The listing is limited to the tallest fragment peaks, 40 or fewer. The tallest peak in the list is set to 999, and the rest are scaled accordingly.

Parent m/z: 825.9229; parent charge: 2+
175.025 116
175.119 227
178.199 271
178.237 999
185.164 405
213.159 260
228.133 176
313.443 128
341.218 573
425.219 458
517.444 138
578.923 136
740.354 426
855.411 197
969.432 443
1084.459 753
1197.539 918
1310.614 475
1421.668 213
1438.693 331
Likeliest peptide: LVQLLDNDSLDYSR
Certainty: high
Formula: C71H115N19O26; Calculated mass: 1649.8261 Da; Precursor error: +3.1 ppm; Intensity explained: 74%; Bonds covered: 8 of 13; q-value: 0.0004
Fragment assignments: 175.119 -> y1+, 425.219 -> y3+, 740.354 -> y6+, 969.432 -> y8+, 1084.459 -> y9+, 1197.539 -> y10+, 1310.614 -> y11+, 1438.693 -> y12+, 213.159 -> b2+, 341.218 -> b3+, 1421.668 -> y12-NH3+, 185.164 -> a2+, 228.133 -> internal VQ

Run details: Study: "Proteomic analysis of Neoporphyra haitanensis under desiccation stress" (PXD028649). Organism: Pyropia haitanensis. Sample conditions: material: thalli; treatment: hydrated (control). The protease here was trypsin. Setup: Orbitrap Fusion Lumos, HCD.